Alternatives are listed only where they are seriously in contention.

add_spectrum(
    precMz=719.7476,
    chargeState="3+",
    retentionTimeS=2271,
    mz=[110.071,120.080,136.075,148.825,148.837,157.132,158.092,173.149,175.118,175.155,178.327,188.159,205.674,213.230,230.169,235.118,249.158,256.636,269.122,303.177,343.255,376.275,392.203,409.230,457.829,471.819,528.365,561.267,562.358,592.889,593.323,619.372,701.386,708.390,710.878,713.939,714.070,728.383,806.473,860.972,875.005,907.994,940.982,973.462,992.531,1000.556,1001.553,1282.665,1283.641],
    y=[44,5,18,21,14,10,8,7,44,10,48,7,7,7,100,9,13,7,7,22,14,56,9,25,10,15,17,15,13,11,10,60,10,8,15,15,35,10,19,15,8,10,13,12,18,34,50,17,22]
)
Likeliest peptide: [TMT6plex]-LLK[TMT6plex]ELEQNANHPHR
Confidence in the match: 99%
Formula: C89[13C]8H159N27[15N]2O26; Precursor mass error: -0.5 ppm; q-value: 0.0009; Protein match: BAG family molecular chaperone regulator 5 (BAG5, Q9UL15); Organism: Homo sapiens; Stretches of unproven order: L2-E4, Q7-N8, A9-N10, P12-H13
Assigned peaks:
230.17	tag ion
110.07	immonium H
175.12	y1
714.07	prec-NH3³⁺
409.23	y3
806.47	b10²⁺
528.37	b5²⁺
471.82	b4²⁺
713.94	b8²⁺
343.26	b1
973.46	y8
592.89	b6²⁺
907.99	y13²⁺
392.20	y3-NH3
875.01	b11²⁺
158.09	y1-NH3

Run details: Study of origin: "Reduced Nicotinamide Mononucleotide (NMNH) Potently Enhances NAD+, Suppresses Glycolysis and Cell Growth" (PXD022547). The biological source of the sample is Homo sapiens. The sample: material: cultured cells. Digested with trypsin. The instrument in this experiment was Orbitrap Fusion Lumos; ions were fragmented by HCD.